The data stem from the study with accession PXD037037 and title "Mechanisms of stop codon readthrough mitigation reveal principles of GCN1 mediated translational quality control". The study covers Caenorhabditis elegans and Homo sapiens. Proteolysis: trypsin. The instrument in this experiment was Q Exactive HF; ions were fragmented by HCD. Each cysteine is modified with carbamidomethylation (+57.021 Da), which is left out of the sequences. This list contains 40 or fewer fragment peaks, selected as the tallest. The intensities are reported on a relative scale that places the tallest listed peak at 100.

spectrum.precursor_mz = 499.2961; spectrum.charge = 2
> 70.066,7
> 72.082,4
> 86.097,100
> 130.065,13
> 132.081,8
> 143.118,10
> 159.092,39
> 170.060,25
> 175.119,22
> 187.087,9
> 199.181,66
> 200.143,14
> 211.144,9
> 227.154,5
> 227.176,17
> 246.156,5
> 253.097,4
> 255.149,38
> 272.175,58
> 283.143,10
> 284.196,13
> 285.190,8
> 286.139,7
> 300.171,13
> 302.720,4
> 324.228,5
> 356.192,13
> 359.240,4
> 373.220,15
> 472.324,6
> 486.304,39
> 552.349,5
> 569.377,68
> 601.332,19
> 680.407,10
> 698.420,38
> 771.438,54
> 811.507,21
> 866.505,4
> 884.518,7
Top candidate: WLEPLLAR (firm)
Calculated mass: 996.5757 Da; Precursor mass error: +2.0 ppm; Intensity explained: 61%; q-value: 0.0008; Stretches of unproven order: none
Annotated peaks: 70.066: imm. P, 86.097: imm. L/I, 159.092: imm. W, 175.119: y1, 199.181: int LL-CO, 211.144: int PL, 227.176: int LL, 246.156: y2, 272.175: a2, 285.190: y5 2+, 300.171: b2, 324.228: int PLL, 359.240: y3, 472.324: y4, 552.349: y5-NH3, 569.377: y5, 680.407: y6-H2O, 698.420: y6, 811.507: y7